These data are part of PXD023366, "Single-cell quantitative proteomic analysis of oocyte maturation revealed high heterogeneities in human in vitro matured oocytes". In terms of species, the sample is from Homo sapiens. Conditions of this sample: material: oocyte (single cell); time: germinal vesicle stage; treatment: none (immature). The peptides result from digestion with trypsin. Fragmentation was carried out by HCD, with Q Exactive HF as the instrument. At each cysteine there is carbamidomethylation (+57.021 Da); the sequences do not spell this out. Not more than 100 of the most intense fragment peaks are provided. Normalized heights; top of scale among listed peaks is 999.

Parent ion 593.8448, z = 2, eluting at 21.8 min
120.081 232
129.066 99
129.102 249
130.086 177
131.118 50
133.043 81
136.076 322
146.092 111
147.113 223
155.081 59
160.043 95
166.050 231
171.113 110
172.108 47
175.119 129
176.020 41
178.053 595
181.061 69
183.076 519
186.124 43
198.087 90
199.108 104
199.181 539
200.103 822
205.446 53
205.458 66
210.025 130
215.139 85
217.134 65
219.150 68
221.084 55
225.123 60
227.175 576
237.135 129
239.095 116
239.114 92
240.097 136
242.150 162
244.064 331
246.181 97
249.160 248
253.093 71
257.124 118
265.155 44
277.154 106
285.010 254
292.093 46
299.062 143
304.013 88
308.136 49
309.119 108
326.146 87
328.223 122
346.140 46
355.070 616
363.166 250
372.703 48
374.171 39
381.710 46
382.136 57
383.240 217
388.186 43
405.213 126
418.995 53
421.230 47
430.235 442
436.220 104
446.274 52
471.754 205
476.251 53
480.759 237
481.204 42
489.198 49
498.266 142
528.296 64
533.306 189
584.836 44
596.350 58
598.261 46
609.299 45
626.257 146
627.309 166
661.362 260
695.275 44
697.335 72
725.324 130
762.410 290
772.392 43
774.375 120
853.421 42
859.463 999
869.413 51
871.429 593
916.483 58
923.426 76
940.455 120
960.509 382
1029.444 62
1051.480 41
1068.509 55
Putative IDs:
1. LLTPTQSSLAR (confidence 99%)
PTMs: none
Chemical formula: C51H91N15O17
Precursor mass error: +2.8 ppm
Matched intensity: 29%
Bond coverage: 7 of 10
Protein match: Isoform 2 of MAP7 domain-containing protein 2 (MAP7D2, Q96T17-2)
Position in protein: 215-225
Neutral mass: 1185.675 Da
Order not shown by the fragments: S8-A10
Peak assignments:
y1: 175.12
a2: 199.18
b2: 227.18
b3: 328.22
y7-H2O^2: 372.70
y7^2: 381.71
y8-H2O^2: 421.23
y8^2: 430.24
y4: 446.27
y9-H2O^2: 471.75
y9^2: 480.76
y10-H2O^2: 528.30
y5: 533.31
parent-H2O^2: 584.84
y6: 661.36
y7: 762.41
y8: 859.46
y9: 960.51